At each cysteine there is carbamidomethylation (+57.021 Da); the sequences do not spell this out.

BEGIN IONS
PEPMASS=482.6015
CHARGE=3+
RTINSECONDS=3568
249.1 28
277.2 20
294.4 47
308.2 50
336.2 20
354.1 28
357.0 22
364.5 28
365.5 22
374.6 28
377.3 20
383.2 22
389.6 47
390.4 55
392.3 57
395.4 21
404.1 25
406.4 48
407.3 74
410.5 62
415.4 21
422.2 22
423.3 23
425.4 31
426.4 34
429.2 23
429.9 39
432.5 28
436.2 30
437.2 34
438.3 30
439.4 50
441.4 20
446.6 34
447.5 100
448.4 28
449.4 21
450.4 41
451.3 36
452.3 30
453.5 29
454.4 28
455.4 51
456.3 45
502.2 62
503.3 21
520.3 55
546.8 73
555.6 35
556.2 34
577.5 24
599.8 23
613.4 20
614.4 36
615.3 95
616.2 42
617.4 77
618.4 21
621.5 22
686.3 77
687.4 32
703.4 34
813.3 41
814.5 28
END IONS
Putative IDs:
#1 ESHR(+10.01)LPVDIAYK(+8.01) (99%)
Chemical formula: C52[13C]12H102N12[15N]6O19
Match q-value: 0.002
From protein: Desmoplakin (DSP, P15924)
Stretches of unproven order: E1-H3, P6-V7, I9-K12
Peak labels: 336.2: b3-H2O; 354.1: b3; 407.3: y7(2+); 415.4: b7(2+); 502.2: y4; 503.3: y4 isotope; 520.3: b4; 546.8: y9(2+); 615.3: y10(2+) or b5-H2O; 617.4: y5; 618.4: y5 isotope; 813.3: y7

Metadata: This sample is of Homo sapiens origin. Sample conditions: strain: RPE-1; material: cell lysate; extract: GFP nanotrap immunoprecipitation; silac channels: GFP (light), GFP-SNX3 (medium), GFP-SNX12 (heavy). Enzyme: trypsin. Run on LTQ Orbitrap Velos, fragmented with CID. Fragment m/z values are accurate only to about 0.5.